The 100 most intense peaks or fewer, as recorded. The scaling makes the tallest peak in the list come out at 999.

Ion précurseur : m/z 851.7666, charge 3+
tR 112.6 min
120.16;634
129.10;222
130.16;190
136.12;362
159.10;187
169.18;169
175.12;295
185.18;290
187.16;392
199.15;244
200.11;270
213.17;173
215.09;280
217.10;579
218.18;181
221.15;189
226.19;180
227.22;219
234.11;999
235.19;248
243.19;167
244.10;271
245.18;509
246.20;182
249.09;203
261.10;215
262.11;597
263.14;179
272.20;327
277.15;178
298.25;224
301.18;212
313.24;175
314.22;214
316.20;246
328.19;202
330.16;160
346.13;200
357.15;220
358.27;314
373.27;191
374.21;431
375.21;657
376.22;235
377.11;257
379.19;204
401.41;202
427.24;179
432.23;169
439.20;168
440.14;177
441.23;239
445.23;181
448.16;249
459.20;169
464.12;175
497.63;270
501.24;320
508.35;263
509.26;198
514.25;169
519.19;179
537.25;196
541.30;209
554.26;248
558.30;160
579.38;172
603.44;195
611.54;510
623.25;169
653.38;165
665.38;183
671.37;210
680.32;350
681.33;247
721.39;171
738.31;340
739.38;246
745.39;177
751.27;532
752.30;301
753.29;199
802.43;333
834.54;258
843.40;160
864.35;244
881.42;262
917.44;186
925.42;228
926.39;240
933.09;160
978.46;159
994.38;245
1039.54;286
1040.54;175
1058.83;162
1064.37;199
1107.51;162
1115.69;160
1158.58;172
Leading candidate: NFLTTLLFSHGTPM(+15.99)LLAGDEFGR
P(correct): 0.99
PTMs: oxidation on M14
Chemical formula: C116H177N29O34S
Mass error: +1.8 ppm
Cleavages seen: 12 of 22
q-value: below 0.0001
Neutral mass: 2552.278 Da
Peak identities:
  120.16 imm. F
  175.12 y1
  215.09 y2-NH3
  234.11 a2
  244.10 b2-H2O
  262.11 b2
  357.15 b3-H2O
  375.21 b3
  376.22 b3 iso1
  379.19 y3
  459.20 b4-NH3
  508.35 y4
  611.54 y11²⁺
  623.25 y5
  680.32 y6
  751.27 y7
  752.30 y7 iso1
  802.43 y15²⁺
  864.35 y8
  1039.54 y19²⁺
  1107.51 y10-NH3

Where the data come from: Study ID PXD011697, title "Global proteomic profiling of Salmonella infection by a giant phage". The sample was taken from Salmonella phage SPN3US. Experimental condition: material: cells; medium: M9CA medium with glucose. The digest was prepared with trypsin. Acquisition was done on Orbitrap Fusion Lumos. Fragments were measured at unit resolution, so match them within 0.5 m/z.